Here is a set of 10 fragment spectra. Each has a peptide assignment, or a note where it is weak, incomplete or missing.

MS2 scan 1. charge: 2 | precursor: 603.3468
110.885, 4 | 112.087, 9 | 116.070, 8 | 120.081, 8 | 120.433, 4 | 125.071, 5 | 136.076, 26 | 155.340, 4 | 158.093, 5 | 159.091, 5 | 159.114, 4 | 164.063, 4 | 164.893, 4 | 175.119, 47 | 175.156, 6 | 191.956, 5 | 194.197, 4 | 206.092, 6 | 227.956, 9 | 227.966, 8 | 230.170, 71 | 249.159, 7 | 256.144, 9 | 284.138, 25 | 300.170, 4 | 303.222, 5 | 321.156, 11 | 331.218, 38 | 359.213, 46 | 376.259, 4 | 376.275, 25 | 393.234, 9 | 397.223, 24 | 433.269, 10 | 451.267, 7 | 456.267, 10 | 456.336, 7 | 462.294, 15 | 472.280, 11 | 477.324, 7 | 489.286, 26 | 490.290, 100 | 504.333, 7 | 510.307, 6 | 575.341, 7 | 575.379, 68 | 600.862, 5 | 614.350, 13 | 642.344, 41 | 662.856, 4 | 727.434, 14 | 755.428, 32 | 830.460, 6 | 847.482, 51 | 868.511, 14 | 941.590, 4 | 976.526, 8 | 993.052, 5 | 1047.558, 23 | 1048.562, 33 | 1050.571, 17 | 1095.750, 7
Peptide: [+229.1629]-EPWLLYR
P(correct): 0.85
Mods: a TMT 6/10/11-plex tag on the N-terminus; Molecular formula: C56[13C]4H89N12[15N]O13; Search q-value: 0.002; Taxon: Drosophila melanogaster; Order not shown by the fragments: none
Fragment matches: 112.087 is imm(R-NH3), 136.076 is imm(Y), 158.093 is y1-NH3, 159.091 is imm(W), 175.119 is y1, 230.170 is intact tag, 321.156 is y2-NH3, 331.218 is a1, 359.213 is b1, 397.223 is internal PWL, 451.267 is y3, 456.267 is b2, 510.307 is internal PWLL, 614.350 is a3, 642.344 is b3, 727.434 is a4, 755.428 is b4, 830.460 is y6-NH3, 847.482 is y6, 868.511 is b5

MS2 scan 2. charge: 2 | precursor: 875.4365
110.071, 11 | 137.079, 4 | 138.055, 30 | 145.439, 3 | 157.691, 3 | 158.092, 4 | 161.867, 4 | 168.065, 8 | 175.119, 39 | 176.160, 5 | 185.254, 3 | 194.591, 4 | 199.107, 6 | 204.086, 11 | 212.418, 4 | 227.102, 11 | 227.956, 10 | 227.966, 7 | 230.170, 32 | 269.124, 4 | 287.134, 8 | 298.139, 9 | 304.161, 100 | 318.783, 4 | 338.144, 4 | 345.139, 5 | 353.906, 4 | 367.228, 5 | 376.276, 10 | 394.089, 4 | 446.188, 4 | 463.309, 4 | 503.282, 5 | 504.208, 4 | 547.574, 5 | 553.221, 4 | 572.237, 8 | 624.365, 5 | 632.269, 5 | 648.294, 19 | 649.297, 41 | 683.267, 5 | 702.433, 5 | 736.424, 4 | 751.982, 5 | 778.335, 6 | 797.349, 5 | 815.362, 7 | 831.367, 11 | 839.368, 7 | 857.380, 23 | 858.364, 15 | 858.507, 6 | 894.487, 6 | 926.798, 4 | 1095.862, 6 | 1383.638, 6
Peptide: unassigned

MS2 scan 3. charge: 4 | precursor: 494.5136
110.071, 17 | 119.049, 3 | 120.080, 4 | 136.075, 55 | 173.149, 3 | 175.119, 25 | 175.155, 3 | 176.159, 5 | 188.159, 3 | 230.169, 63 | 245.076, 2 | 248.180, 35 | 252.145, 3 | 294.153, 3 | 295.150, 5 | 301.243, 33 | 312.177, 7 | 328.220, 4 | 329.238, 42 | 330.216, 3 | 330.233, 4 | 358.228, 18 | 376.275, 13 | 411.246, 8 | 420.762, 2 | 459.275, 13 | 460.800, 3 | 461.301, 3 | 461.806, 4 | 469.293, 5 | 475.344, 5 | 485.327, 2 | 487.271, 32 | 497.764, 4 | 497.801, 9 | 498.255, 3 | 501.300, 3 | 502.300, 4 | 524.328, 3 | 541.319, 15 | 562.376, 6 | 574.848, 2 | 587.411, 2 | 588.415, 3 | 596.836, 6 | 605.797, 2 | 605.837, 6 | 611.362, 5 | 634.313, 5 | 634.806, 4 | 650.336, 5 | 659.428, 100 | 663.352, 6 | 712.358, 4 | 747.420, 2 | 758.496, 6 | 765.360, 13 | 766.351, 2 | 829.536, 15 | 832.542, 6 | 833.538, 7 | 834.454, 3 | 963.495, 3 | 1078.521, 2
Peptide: no reliable match

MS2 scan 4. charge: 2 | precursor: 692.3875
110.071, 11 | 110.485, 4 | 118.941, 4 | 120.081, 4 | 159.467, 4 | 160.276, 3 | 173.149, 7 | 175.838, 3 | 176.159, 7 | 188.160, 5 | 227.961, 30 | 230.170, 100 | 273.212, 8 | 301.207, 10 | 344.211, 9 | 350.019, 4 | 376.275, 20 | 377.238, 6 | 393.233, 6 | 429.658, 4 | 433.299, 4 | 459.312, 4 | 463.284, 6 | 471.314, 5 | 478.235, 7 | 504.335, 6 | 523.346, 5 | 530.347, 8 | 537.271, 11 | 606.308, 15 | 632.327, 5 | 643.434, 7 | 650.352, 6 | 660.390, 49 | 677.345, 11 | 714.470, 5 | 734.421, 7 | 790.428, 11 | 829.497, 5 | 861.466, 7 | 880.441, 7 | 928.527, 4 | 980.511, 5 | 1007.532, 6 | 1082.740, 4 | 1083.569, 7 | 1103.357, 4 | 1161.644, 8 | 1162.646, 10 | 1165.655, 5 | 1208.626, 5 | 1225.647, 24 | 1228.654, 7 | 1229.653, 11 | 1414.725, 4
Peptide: [+229.1629]-FC[+57.0215]LTEQK[+229.1629]
P(correct): 0.70
Fragment matches: 120.081 is imm(F), 230.170 is intact tag, 376.275 is y1, 377.238 is b1, 504.335 is y2, 537.271 is b2, 650.352 is b3, 734.421 is y4, 829.497 is y5-H2O, 880.441 is b5, 1007.532 is y6

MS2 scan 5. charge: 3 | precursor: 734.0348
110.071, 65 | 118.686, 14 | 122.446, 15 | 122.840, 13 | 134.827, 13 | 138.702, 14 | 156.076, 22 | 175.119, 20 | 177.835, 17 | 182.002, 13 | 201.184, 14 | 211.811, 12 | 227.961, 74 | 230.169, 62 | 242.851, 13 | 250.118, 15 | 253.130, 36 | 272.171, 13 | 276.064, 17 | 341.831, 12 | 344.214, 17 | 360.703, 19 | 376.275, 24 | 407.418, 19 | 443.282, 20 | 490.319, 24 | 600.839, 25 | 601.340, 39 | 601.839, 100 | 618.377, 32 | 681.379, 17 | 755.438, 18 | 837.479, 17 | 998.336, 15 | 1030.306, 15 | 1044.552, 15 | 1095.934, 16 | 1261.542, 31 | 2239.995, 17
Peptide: [+229.1629]-NVNNNGSGC[+57.0215]DLAHQNK[+229.1629]
P(correct): 0.90
Mods: a TMT 6/10/11-plex tag on the N-terminus, carbamidomethylation on C9 and a TMT 6/10/11-plex tag on K16; Molecular formula: C83[13C]8H148N28[15N]2O31S; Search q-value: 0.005; Order not shown by the fragments: N3-D10, L11-A12
Fragment matches: 110.071 is imm(H), 230.169 is intact tag, 344.214 is b1, 376.275 is y1, 443.282 is b2, 490.319 is y2, 618.377 is y3, 755.438 is y4, 1261.542 is b10

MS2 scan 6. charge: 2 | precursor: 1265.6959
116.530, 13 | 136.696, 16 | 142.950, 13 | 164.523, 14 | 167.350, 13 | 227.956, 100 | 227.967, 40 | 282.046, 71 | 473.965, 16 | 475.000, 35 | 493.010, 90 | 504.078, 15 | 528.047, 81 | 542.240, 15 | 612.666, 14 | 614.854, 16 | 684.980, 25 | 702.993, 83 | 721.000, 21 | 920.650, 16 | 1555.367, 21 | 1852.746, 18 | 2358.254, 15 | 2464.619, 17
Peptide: no reliable match

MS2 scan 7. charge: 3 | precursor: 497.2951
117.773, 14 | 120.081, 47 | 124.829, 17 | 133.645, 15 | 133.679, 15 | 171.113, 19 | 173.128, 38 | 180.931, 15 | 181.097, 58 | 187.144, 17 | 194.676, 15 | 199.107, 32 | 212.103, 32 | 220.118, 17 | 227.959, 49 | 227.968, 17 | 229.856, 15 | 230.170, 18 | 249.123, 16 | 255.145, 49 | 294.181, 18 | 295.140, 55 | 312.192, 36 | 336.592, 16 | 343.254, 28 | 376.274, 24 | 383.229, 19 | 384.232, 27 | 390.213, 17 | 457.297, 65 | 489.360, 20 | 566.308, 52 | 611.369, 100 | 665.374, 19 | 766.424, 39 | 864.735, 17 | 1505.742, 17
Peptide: [+229.1629]-LNPGITVFFPR
P(correct): 0.95
Mods: a TMT 6/10/11-plex tag on the N-terminus; Molecular formula: C69[13C]4H113N16[15N]O16; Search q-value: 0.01; Order not shown by the fragments: P3-G4, F8-R11
Fragment matches: 120.081 is imm(F), 230.170 is intact tag, 255.145 is y2-NH3, 343.254 is b1, 457.297 is b2, 566.308 is y4, 611.369 is b4, 665.374 is y5, 766.424 is y6

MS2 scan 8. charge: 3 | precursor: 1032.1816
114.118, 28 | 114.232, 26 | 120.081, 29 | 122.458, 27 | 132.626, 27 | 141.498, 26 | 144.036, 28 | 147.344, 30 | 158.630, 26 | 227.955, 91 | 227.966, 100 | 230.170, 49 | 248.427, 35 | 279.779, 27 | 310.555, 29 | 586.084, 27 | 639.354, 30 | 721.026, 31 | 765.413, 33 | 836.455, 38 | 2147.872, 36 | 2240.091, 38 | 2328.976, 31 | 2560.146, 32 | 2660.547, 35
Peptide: unassigned

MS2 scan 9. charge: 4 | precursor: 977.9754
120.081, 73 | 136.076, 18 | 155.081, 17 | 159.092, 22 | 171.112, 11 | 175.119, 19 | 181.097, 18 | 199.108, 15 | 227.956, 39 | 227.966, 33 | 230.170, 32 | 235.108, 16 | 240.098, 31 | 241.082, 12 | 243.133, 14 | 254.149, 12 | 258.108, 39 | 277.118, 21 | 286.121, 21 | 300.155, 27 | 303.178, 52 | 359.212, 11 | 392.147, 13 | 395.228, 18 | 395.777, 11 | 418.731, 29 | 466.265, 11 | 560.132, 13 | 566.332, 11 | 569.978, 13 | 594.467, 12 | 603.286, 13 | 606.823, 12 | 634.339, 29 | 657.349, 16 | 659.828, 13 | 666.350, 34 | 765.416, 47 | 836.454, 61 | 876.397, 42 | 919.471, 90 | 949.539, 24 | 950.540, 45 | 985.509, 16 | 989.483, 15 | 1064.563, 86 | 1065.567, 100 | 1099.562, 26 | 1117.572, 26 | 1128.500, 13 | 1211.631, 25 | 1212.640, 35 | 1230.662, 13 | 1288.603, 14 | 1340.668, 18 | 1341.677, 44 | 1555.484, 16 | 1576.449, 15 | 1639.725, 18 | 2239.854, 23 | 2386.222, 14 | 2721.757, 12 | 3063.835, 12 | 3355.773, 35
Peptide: [+229.1629]-EFQLGDPTITALELWGAEYQENNAILC[+57.0215]NADQR
P(correct): 0.90
Mods: a TMT 6/10/11-plex tag on the N-terminus and carbamidomethylation on C27; Molecular formula: C168[13C]4H263N44[15N]O57S; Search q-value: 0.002; Taxon: Drosophila melanogaster; Order not shown by the fragments: F2-Q3, L4-D6, P7-T8, T10-E21, N22-A24, L26-C27, N28-D30
Fragment matches: 120.081 is imm(F), 136.076 is imm(Y), 159.092 is imm(W), 175.119 is y1, 230.170 is intact tag, 240.098 is internal GAE-H2O, 258.108 is internal GAE, 303.178 is y2, 359.212 is b1, 603.286 is y5, 634.339 is b3, 876.397 is y7, 919.471 is b6, 989.483 is y8, 1099.562 is b8-H2O, 1117.572 is b8, 1212.640 is b9-H2O, 1230.662 is b9, 1288.603 is y11

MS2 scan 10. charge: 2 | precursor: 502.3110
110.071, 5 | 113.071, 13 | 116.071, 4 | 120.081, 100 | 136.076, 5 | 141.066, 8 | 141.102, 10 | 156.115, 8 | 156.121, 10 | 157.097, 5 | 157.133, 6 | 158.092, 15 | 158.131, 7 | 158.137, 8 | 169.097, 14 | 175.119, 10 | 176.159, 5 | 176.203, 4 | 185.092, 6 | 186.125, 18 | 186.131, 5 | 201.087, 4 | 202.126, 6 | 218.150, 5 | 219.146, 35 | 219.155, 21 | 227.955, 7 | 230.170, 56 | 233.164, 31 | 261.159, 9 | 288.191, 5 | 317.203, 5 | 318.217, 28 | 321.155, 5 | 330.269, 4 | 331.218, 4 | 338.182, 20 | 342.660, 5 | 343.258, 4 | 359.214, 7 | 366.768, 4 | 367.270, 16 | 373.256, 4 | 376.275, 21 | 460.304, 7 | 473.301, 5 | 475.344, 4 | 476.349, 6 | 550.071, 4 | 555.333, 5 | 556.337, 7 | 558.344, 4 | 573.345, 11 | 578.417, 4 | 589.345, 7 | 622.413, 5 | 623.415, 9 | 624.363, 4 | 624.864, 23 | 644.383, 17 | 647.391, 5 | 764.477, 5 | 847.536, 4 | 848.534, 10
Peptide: not identified

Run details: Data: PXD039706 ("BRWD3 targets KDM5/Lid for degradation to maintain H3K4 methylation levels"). The origin of the sample is Drosophila melanogaster. Experimental condition: material: embryos; time: 18-24 h after egg laying; extract: anti-HA immunoprecipitation; mixed conditions: BRWD3-HA IP and Oregon-R control IP, 3 replicates each. Cleaved with trypsin. Acquisition: HCD on Orbitrap Fusion.